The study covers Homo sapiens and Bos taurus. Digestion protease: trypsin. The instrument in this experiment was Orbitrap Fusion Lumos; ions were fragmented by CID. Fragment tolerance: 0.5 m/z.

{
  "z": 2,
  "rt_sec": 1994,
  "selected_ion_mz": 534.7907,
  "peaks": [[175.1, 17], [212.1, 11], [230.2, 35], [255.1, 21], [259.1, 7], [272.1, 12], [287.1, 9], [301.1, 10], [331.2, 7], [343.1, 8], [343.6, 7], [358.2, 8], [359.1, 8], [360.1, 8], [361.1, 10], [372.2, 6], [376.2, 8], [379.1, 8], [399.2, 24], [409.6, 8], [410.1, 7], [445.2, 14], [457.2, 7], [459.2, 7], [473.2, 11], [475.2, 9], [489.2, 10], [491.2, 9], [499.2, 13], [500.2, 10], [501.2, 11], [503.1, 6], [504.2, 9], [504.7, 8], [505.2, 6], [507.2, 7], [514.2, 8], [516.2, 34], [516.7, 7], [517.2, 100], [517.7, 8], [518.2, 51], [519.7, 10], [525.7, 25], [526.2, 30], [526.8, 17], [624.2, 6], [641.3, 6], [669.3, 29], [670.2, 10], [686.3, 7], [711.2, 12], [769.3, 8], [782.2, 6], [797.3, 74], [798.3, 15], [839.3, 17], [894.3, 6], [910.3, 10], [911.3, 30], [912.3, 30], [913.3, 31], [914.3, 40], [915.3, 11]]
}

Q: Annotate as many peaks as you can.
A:
* 175.1 = y1
* 255.1 = y2-NH3
* 259.1 = a1
* 272.1 = y2
* 287.1 = b1
* 358.2 = b2
* 399.2 = b6 2+
* 445.2 = b3
* 514.2 = b4-H2O
* 526.2 = precursor-H2O 2+
* 624.2 = y5
* 641.3 = a5
* 669.3 = b5
* 670.2 = b5 13C
* 711.2 = y6
* 769.3 = a6
* 782.2 = y7
* 797.3 = b6
* 798.3 = b6 13C
* 894.3 = b7

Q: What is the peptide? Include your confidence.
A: [+229.1629]-GASSHQPR
Confidence: confident, 98%

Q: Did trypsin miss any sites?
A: It has none.